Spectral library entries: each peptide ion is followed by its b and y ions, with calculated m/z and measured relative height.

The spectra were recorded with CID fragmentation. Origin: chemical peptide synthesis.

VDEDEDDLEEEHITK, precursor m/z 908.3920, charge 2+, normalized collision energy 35
[
344.145, Intensität 6 <b3>
361.245, Intensität 11 <y3>
443.219, Intensität 2 <y7^2>
459.172, Intensität 11 <b4>
498.303, Intensität 30 <y4>
499.761, Intensität 10 <y8^2>
557.275, Intensität 2 <y9^2>
588.215, Intensität 8 <b5>
614.788, Intensität 3 <y10^2>
627.346, Intensität 31 <y5>
679.310, Intensität 15 <y11^2>
703.242, Intensität 17 <b6>
728.273, Intensität 6 <b12^2>
736.823, Intensität 35 <y12^2>
756.389, Intensität 66 <y6>
784.815, Intensität 2 <b13^2>
801.344, Intensität 100 <y13^2>
818.269, Intensität 26 <b7>
835.339, Intensität 3 <b14^2>
858.858, Intensität 45 <y14^2>
885.431, Intensität 73 <y7>
931.353, Intensität 11 <b8>
998.515, Intensität 65 <y8>
1060.395, Intensität 14 <b9>
1113.542, Intensität 57 <y9>
1189.438, Intensität 10 <b10>
1228.569, Intensität 58 <y10>
1318.480, Intensität 10 <b11>
1357.612, Intensität 28 <y11>
1455.539, Intensität 26 <b12>
1472.639, Intensität 16 <y12>
1568.623, Intensität 37 <b13>
1601.681, Intensität 4 <y13>
1669.671, Intensität 14 <b14>
1716.708, Intensität 1 <y14>
]

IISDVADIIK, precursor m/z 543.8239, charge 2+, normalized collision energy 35
[
227.175, Intensität 17 <b2>
314.207, Intensität 2 <b3>
429.234, Intensität 2 <b4>
430.740, Intensität 1 <y8^2>
487.282, Intensität 2 <y9^2>
488.308, Intensität 4 <y4>
528.303, Intensität 3 <b5>
559.345, Intensität 8 <y5>
599.340, Intensität 2 <b6>
658.413, Intensität 3 <y6>
714.367, Intensität 1 <b7>
773.440, Intensität 4 <y7>
827.451, Intensität 2 <b8>
860.472, Intensität 100 <y8>
940.535, Intensität 3 <b9>
973.556, Intensität 2 <y9>
]

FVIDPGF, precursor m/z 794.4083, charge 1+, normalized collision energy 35
[
247.144, Intensität 8 <b2>
320.160, Intensität 100 <y3>
360.228, Intensität 3 <b3>
435.187, Intensität 41 <y4>
475.255, Intensität 64 <b4>
548.271, Intensität 13 <y5>
572.308, Intensität 9 <b5>
629.329, Intensität 25 <b6>
647.340, Intensität 2 <y6>
]

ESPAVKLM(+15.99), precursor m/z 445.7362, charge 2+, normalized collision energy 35
[
166.053, Intensität 8 <y1>
217.082, Intensität 4 <b2>
279.137, Intensität 4 <y2>
337.699, Intensität 97 <y6^2>
363.213, Intensität 2 <b7^2>
381.215, Intensität 3 <y7^2>
385.172, Intensität 2 <b4>
407.232, Intensität 100 <y3>
484.240, Intensität 3 <b5>
506.301, Intensität 8 <y4>
577.338, Intensität 3 <y5>
612.335, Intensität 1 <b6>
674.391, Intensität 11 <y6>
725.419, Intensität 5 <b7>
]

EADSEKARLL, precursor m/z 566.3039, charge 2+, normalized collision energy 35
[
201.087, Intensität 7 <b2>
330.645, Intensität 2 <b6^2>
401.287, Intensität 7 <y3>
408.751, Intensität 1 <y7^2>
444.215, Intensität 6 <b8^2>
466.264, Intensität 43 <y8^2>
500.757, Intensität 100 <b9^2>
501.783, Intensität 23 <y9^2>
729.462, Intensität 2 <y6>
931.521, Intensität 8 <y8>
1000.506, Intensität 6 <b9>
]

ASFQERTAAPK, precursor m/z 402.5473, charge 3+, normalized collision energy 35
[
159.076, Intensität 17 <b2>
306.145, Intensität 1 <b3>
315.203, Intensität 3 <y3>
322.198, Intensität 3 <y6^2>
360.177, Intensität 4 <b6^2>
386.240, Intensität 10 <y4>
434.203, Intensität 2 <b4>
446.220, Intensität 2 <b8^2>
450.749, Intensität 17 <y8^2>
487.287, Intensität 3 <y5>
524.283, Intensität 100 <y9^2>
567.799, Intensität 25 <y10^2>
]

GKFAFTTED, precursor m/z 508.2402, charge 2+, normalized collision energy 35
[
186.124, Intensität 6 <b2>
263.087, Intensität 9 <y2>
276.152, Intensität 2 <b5^2>
333.192, Intensität 4 <b3>
364.135, Intensität 19 <y3>
377.200, Intensität 4 <b7^2>
404.229, Intensität 57 <b4>
441.721, Intensität 13 <b8^2>
465.183, Intensität 77 <y4>
551.298, Intensität 100 <b5>
612.251, Intensität 65 <y5>
652.345, Intensität 28 <b6>
683.288, Intensität 5 <y6>
753.393, Intensität 12 <b7>
830.357, Intensität 20 <y7>
882.436, Intensität 28 <b8>
]